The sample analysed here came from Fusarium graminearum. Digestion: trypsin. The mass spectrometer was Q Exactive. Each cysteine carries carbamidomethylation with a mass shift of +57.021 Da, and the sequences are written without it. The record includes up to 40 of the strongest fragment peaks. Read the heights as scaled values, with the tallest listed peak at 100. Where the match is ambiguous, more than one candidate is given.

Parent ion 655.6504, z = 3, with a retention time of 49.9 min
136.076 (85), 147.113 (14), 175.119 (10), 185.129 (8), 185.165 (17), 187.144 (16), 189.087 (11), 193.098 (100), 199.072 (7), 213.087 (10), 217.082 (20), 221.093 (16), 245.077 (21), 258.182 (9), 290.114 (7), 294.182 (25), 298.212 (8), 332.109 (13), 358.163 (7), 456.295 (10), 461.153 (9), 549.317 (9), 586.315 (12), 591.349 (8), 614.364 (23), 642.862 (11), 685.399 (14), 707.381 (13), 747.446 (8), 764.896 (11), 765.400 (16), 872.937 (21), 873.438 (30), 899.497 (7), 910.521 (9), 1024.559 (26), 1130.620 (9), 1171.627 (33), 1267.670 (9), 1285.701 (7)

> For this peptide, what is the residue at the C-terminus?
Residue: lysine (K).

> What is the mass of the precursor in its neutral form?
Evaluating 3 × (m/z − 1.00728) gives 1963.929 Da.

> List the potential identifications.
GYSEDELFNYRPTVFK
How sure: almost certain

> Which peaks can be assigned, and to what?
* 147.11 = y1
* 294.18 = y2
* 591.35 = y5
* 747.45 = y6
* 910.52 = y7
* 1024.56 = y8
* 1171.63 = y9
* 586.32 = y9++
* 642.86 = y10++
* 707.38 = y11++
* 764.90 = y12++
* 872.94 = y14++
* 221.09 = b2
* 290.11 = b3-H2O
* 193.10 = a2
* 189.09 = internal SE-CO
* 199.07 = internal SE-H2O
* 217.08 = internal SE
* 245.08 = internal ED
* 332.11 = internal SED
* 358.16 = internal DEL
* 461.15 = internal SEDE
* 136.08 = imm. Y
* 765.40 = y12++ 13C
* 873.44 = y14++ 13C